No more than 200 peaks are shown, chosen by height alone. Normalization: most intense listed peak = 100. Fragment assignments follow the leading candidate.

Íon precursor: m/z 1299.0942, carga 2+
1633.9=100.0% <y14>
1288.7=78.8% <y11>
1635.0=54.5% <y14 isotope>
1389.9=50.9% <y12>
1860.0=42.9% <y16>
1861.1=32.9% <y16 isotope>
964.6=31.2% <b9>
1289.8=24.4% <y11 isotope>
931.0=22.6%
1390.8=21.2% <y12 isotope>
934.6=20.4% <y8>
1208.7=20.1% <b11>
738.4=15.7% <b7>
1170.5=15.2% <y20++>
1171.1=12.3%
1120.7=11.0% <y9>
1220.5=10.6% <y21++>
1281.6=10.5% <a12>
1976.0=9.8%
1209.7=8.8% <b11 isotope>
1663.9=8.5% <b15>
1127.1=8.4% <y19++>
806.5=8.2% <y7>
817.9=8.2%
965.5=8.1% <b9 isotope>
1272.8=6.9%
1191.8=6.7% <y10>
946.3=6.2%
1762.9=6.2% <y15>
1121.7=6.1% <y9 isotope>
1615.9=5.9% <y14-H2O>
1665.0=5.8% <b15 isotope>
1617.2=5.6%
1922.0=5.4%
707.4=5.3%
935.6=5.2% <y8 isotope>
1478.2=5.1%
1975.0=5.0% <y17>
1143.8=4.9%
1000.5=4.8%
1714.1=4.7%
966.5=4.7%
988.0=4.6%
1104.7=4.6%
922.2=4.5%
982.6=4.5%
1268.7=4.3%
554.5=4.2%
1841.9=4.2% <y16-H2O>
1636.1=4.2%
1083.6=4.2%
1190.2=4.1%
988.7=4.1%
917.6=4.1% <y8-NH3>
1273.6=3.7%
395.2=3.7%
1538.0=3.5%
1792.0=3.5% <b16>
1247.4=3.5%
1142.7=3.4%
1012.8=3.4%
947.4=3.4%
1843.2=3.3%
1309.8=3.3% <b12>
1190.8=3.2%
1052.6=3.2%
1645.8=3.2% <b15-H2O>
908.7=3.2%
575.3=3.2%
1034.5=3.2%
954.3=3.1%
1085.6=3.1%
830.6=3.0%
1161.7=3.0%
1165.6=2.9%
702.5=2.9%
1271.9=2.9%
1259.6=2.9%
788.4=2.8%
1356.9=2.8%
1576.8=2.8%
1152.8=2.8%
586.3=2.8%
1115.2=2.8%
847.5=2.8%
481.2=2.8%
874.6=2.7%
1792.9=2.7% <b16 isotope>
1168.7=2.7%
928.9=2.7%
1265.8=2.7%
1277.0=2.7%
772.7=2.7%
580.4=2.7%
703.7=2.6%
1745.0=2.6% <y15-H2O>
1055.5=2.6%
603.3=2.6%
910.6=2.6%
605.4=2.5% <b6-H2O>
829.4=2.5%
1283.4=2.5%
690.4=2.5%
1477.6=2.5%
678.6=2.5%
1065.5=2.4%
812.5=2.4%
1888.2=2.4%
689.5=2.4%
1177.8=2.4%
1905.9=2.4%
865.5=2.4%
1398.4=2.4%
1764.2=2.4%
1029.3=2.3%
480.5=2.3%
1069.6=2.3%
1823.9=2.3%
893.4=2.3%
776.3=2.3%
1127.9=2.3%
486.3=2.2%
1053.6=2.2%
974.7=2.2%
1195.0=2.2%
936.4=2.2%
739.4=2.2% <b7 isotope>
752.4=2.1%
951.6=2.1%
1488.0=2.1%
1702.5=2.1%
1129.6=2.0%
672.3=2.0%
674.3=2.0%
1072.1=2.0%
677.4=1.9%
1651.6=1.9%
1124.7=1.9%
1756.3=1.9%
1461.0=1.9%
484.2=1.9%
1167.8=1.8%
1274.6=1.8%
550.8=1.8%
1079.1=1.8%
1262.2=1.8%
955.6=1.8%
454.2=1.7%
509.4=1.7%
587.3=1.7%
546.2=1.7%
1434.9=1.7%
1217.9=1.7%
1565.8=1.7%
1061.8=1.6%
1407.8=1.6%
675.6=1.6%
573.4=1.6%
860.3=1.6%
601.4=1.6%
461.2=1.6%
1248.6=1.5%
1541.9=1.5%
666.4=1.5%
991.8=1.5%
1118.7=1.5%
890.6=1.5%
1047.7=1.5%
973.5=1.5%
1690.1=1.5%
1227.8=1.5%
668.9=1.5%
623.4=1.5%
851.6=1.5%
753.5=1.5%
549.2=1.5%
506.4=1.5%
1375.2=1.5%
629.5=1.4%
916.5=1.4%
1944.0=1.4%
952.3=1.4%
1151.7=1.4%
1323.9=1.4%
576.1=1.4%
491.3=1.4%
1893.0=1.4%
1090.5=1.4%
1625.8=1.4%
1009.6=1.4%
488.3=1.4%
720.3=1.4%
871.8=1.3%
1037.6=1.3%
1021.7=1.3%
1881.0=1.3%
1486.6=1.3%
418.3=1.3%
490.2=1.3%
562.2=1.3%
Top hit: SAVSYDDPEPFTPAWQEQMTGIK - firm
Elemental formula: C116H169N27O39S | Error: -2.0 ppm | Backbone bonds with an ion: 13 of 22 | Taxon: Bacillus subtilis | Measured neutral mass: 2596.174 Da

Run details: The sample derives from Bacillus subtilis subsp. subtilis str. 168. Protease used: trypsin. The fragmentation method was CID. Low-resolution MS/MS; allow 0.5 m/z on fragment masses.